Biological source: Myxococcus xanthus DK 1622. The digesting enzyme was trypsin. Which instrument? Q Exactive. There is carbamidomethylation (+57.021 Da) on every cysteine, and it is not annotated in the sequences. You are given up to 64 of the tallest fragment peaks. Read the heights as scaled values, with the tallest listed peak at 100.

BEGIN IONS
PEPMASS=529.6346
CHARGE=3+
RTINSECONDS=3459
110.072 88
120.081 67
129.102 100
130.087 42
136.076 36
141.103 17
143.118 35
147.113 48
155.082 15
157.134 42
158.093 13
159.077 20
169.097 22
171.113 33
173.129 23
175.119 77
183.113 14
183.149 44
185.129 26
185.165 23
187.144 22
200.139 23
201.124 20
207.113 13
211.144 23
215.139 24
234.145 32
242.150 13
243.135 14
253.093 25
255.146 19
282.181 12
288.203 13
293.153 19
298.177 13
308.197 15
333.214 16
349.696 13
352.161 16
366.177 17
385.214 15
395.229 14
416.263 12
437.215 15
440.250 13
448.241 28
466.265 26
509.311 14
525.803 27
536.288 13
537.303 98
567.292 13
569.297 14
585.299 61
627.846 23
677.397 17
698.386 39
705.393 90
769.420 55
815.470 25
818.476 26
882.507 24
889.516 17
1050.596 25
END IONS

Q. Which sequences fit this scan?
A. PPLSAAPALALHDVSK
ID confidence: very strong

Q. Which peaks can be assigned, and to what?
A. {"147.11": "y1", "234.15": "y2", "333.21": "y3", "448.24": "y4", "585.30": "y5", "293.15": "y5^2", "698.39": "y6", "349.70": "y6^2", "769.42": "y7", "385.21": "y7^2", "882.51": "y8", "1050.60": "y10", "525.80": "y10^2", "308.20": "b3", "395.23": "b4", "466.27": "b5", "537.30": "b6", "705.39": "b8", "818.48": "b9", "889.52": "b10", "627.85": "b13^2", "129.10": "y1-18", "130.09": "y1-17", "567.29": "y5-18", "509.31": "a6", "677.40": "a8", "141.10": "internal AP-28", "157.13": "internal AL-28", "159.08": "internal SA", "169.10": "internal AP", "173.13": "internal LS-28", "183.11": "internal LS-18", "183.15": "internal PL-28", "185.13": "internal AL", "201.12": "internal LS", "211.14": "internal PL", "253.09": "internal HD", "282.18": "internal PAL", "298.18": "internal PLS", "352.16": "internal HDV", "366.18": "internal LHD", "437.22": "internal ALHD", "440.25": "internal PLSAA", "110.07": "imm H"}